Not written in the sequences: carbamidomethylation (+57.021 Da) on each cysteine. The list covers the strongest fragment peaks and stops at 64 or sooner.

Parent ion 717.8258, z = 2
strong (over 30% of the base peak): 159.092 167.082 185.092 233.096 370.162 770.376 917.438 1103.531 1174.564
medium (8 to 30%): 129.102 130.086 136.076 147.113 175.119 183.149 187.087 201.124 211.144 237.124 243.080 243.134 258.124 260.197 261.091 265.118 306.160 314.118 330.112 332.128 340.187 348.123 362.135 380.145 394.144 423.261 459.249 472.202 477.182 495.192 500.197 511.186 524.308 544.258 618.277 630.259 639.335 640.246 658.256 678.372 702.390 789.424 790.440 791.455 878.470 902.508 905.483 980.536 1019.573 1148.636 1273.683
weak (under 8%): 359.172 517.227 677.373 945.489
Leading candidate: EMAWFMDTYIK [very high]
Mods: none | Calculated monoisotopic mass: 1433.6359 Da | Mass error: +0.8 ppm | Matched intensity: 58% | Bond coverage: 9 of 10 | Protein match: Glutamate dehydrogenase (g.30546, A0A1B6F7Z4) | Position in protein: 217-227 | Observed mass: 1433.637 Da
Peak annotations: 917.438: y7 | 159.092: immonium W | 233.096: a2 | 770.376: y6 | 1174.564: y9 | 1103.531: y8 | 261.091: b2 | 136.076: immonium Y | 524.308: y4 | 639.335: y5 | 258.124: AW internal | 423.261: y3 | 147.113: y1 | 500.197: b4-H2O | 260.197: y2 | 332.128: b3 | 265.118: TY internal | 348.123: MDT internal | 129.102: y1-H2O | 243.080: b2-H2O | 314.118: b3-H2O | 362.135: DTY-H2O internal | 495.192: FMDT internal | 237.124: TY-CO internal | 380.145: DTY internal | 511.186: MDTY internal | 394.144: FMD internal | 130.086: y1-NH3 | 330.112: MDT-H2O internal

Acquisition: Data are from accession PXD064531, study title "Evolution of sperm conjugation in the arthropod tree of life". Recorded for this sample: organism: Cuerna striata; material: spermatostyles (pooled from several males); extract: SDS-PAGE gel slice, in-gel tryptic digest; fraction: gel slice 3. Proteins were proteolysed with trypsin. The mass spectrometer was Orbitrap Fusion Lumos.